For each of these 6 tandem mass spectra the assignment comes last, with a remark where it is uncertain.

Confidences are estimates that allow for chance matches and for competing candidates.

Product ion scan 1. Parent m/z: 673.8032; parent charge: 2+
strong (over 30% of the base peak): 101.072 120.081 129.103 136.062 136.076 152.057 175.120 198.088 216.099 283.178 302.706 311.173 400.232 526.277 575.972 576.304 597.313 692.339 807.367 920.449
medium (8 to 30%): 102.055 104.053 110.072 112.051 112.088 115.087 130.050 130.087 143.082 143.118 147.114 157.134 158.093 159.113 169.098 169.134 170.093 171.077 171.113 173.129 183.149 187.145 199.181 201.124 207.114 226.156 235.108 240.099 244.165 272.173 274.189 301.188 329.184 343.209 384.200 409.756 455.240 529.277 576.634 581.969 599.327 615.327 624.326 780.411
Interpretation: GGTIIDYEGS[+79.9663]VR
How sure: confident
Assignments: 175.120 [y1]; 807.367 [y7-H3PO4]; 920.449 [y8-H3PO4]; 692.339 [y6-H3PO4]; 136.076 [immonium Y]; 216.099 [b3]; 400.232 [y4-H3PO4]; 311.173 [b4-H2O]; 198.088 [b3-H2O]; 329.184 [b4]; 301.188 [a4]; 529.277 [y5-H3PO4]; 274.189 [y2]; 102.055 [immonium E]; 343.209 [y3-H3PO4]; 112.088 [immonium R-NH3]; 158.093 [y1-NH3]

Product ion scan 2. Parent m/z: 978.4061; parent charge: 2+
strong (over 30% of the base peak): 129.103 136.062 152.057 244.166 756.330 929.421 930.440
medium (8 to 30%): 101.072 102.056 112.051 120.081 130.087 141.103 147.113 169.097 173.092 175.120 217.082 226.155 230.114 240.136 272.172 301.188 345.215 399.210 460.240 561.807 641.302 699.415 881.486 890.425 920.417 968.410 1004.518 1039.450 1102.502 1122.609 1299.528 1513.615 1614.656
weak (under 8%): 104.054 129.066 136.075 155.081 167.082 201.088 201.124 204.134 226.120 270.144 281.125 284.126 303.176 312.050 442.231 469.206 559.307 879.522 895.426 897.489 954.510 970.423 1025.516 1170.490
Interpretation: S[+79.9663]RNATEDPDAMEVDTPK
How sure: leaning
Competing matches: SRNAT[+79.9663]EDPDAMEVDTPK [doubtful]
Assignments, taking the likeliest candidate: 756.330 [b7-H3PO4]; 244.166 [y2]; 929.421 [precursor-H3PO4²⁺]; 129.103 [y1-H2O]; 345.215 [y3]; 147.113 [y1]; 226.155 [y2-H2O]; 1102.502 [y10]; 1299.528 [b12-H3PO4]; 968.410 [b9-H3PO4]; 1513.615 [b14-H3PO4]; 641.302 [b6-H3PO4]; 1039.450 [b10-H3PO4]; 1614.656 [b15-H3PO4]; 102.056 [immonium E]; 173.092 [int AT]; 890.425 [y8]; 130.087 [y1-NH3]; 460.240 [y4]; 217.082 [int DT]; 559.307 [y5]; 1170.490 [b11-H3PO4]; 104.054 [immonium M]; 284.126 [int PDA]; 442.231 [y4-H2O]; 155.081 [int AT-H2O]

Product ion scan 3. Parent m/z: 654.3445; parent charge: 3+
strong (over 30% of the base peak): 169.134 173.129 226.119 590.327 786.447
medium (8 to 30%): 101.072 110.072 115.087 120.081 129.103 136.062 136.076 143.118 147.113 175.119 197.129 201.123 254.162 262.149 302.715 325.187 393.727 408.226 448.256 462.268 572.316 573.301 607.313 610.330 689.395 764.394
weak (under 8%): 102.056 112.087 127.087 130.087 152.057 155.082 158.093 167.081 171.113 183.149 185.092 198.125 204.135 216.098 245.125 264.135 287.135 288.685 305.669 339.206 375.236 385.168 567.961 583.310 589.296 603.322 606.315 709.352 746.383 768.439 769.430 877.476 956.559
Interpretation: SLPQLS[+79.9663]PTTGLPVQSLSR
How sure: leaning
Competing matches: SLPQLSPT[+79.9663]TGLPVQSLSR [doubtful]; SLPQLSPTT[+79.9663]GLPVQSLSR [doubtful]
Assignments, taking the likeliest candidate: 786.447 [y7]; 173.129 [a2]; 590.327 [y5]; 169.134 [int PV-CO]; 226.119 [int PQ]; 175.119 [y1]; 408.226 [b4-H2O]; 689.395 [y6]; 462.268 [y4]; 393.727 [y7²⁺]; 197.129 [int PV]; 201.123 [b2]; 325.187 [int PVQ]; 101.072 [immonium Q]; 143.118 [int GL-CO]; 573.301 [y5-NH3]; 572.316 [y5-H2O]; 262.149 [y2]; 339.206 [int LPQ]; 956.559 [y9]; 245.125 [y2-NH3]; 171.113 [int GL]; 112.087 [immonium R-NH3]; 158.093 [y1-NH3]; 375.236 [y3]; 768.439 [y7-H2O]; 198.125 [int PQ-CO]; 216.098 [int QS]

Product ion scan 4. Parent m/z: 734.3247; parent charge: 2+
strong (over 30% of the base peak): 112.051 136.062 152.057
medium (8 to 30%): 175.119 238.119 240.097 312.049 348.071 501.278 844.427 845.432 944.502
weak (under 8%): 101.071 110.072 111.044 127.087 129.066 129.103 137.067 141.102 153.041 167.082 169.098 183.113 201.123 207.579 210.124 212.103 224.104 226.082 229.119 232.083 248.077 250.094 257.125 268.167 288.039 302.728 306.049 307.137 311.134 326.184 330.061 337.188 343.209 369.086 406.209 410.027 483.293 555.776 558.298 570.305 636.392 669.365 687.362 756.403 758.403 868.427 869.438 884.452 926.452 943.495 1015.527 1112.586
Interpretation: LDEQQSVS[+79.9663]PASAR
How sure: fairly confident
Assignments: 175.119 [y1]; 501.278 [y5]; 756.403 [y8-H3PO4]; 229.119 [b2]; 570.305 [y6-H3PO4]; 101.071 [immonium Q]; 884.452 [y9-H3PO4]; 669.365 [y7-H3PO4]; 201.123 [a2]

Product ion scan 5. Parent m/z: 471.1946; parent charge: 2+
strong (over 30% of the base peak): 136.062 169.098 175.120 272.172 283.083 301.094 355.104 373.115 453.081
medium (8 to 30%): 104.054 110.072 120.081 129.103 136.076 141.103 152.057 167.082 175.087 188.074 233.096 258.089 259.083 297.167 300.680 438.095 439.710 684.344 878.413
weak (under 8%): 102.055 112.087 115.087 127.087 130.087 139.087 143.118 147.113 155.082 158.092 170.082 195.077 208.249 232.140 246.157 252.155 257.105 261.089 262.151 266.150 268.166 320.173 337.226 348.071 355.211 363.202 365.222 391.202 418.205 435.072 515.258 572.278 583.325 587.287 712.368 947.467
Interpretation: MELDT[+79.9663]PR
How sure: fairly confident
Assignments: 272.172 [y2]; 175.120 [y1]; 104.054 [immonium M]; 233.096 [a2]; 583.325 [y5-H3PO4]; 112.087 [immonium R-NH3]; 158.092 [y1-NH3]; 261.089 [b2]; 712.368 [y6-H3PO4]; 102.055 [immonium E]; 355.211 [y3-H3PO4]

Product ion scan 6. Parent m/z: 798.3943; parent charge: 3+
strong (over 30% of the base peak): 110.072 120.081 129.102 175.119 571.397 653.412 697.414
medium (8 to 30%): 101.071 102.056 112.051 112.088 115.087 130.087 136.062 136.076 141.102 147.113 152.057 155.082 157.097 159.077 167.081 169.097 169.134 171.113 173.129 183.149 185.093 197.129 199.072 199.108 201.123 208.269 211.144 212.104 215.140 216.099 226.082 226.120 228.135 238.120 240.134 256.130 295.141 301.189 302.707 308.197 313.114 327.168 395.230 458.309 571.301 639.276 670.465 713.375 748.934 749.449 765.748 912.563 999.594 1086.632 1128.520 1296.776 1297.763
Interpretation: DASNS[+79.9663]SLSASPPLSSNQVIALVR
How sure: doubtful
Competing matches: DASNSSLSAS[+79.9663]PPLSSNQVIALVR [doubtful]; DASNSS[+79.9663]LSASPPLSSNQVIALVR [doubtful]; DAS[+79.9663]NSSLSASPPLSSNQVIALVR [doubtful]
Assignments, taking the likeliest candidate: 697.414 [y13²⁺]; 175.119 [y1]; 571.397 [y5]; 1086.632 [y10]; 458.309 [y4]; 670.465 [y6]; 159.077 [a2]; 1296.776 [y12]; 101.071 [immonium Q]; 765.748 [precursor-H3PO4³⁺]; 256.130 [int ASP]; 395.230 [int SPPL]; 999.594 [y9]; 308.197 [int PPL]; 238.120 [int ASP-H2O]; 912.563 [y8]; 112.088 [immonium R-NH3]

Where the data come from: Source organism: Neurospora crassa. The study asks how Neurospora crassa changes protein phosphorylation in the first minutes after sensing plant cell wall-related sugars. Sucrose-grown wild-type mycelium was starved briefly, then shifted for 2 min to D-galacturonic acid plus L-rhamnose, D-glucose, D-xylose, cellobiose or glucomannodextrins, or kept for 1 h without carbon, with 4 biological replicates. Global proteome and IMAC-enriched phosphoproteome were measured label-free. Digestion protease: trypsin. The mass spectrometer was Q Exactive.